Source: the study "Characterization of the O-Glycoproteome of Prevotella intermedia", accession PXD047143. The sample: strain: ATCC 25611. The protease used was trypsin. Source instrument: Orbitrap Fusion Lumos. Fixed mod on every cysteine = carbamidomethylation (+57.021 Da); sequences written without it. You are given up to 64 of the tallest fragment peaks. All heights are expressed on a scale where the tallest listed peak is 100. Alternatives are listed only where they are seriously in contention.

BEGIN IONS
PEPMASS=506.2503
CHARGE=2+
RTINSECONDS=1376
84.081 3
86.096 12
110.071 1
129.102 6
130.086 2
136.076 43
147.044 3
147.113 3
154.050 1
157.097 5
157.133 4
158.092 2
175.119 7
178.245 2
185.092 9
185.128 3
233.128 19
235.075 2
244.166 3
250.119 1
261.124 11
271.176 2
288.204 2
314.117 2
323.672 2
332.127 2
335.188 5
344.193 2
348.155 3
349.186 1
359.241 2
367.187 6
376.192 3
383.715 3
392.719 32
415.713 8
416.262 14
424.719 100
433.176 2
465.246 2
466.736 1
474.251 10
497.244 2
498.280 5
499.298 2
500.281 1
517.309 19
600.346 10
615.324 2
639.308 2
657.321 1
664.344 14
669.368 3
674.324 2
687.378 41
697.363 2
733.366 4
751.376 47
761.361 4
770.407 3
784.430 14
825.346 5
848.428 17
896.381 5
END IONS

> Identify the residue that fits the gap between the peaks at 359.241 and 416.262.
A difference of 57.021 is observed; it matches glycine (G), residue mass 57.021.

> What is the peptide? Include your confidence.
YPSM[Oxidation]TGALR
Match confidence: firm

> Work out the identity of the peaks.
imm(L/I) = 86.10; imm(Y) = 136.08; internal PS-CO = 157.10; internal AL-CO = 157.13; y(1)-NH3 = 158.09; y(1) = 175.12; internal PS = 185.09; internal AL = 185.13; a(2) = 233.13; internal SM[Oxidation] = 235.08; b(2) = 261.12; y(2)-NH3 = 271.18; y(2) = 288.20; internal PSM[Oxidation]-H2O = 314.12; y(6)-H2O++ = 323.67; internal PSM[Oxidation] = 332.13; y(7)-CH4SO++ = 344.19; b(3) = 348.16; y(3) = 359.24; y(7)-H2O++ = 367.19; y(7)++ = 376.19; y(8)-CH4SO++ = 392.72; y(8)-H2O++ = 415.71; y(4) = 416.26; y(8)++ = 424.72; internal PSM[Oxidation]T = 433.18; prec-CH4SO++ = 474.25; prec-H2O++ = 497.24; y(5)-H2O = 499.30; y(5)-NH3 = 500.28; y(5) = 517.31; y(6)-CH4SO = 600.35; y(6) = 664.34; y(7)-CH4SO = 687.38; y(7)-H2O = 733.37; y(7) = 751.38; y(8)-CH4SO = 784.43; y(8) = 848.43

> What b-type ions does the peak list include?
b2 and b3.

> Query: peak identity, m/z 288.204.
Peak m/z 288.204 -> y(2): the last 2 residues (LR), charge 1+.